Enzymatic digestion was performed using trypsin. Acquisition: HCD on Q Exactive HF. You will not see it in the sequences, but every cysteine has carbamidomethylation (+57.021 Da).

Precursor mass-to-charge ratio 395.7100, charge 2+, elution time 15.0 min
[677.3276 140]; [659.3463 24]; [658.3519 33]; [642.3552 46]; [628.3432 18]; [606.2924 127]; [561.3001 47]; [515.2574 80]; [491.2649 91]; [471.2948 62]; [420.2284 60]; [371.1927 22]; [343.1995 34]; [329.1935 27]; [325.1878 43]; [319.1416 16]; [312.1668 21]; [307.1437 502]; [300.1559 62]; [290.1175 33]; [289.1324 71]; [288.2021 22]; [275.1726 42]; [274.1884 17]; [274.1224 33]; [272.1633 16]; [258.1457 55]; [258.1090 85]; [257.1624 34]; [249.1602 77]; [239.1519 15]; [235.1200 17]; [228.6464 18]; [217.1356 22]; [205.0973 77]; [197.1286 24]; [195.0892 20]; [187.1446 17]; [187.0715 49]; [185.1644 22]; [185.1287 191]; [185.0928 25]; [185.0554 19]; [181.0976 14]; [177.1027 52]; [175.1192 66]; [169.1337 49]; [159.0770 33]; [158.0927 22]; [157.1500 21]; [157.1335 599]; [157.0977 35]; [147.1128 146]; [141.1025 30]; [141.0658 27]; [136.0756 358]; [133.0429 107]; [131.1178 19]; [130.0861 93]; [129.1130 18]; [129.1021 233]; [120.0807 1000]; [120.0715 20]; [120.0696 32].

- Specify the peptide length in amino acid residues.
  The peptide has 7 residues.

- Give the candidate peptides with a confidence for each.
  LADAICK
Estimated confidence: 0.99
Lower-ranked matches: none in contention

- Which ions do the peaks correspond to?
  y1 (147.1128), y2 (307.1437), y3 (420.2284), y4 (491.2649), y5 (606.2924), y6 (677.3276), b2 (185.1287), b3 (300.1559), b4 (371.1927), y1-H2O (129.1021), y1-NH3 (130.0861), y2-H2O (289.1324), y2-NH3 (290.1175), a2 (157.1335), a3 (272.1633), a4 (343.1995), internal ADA (258.1090), imm. C(cam) (133.0429)

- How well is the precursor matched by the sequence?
  The error is 0.0 ppm, given a calculated m/z of 395.7100.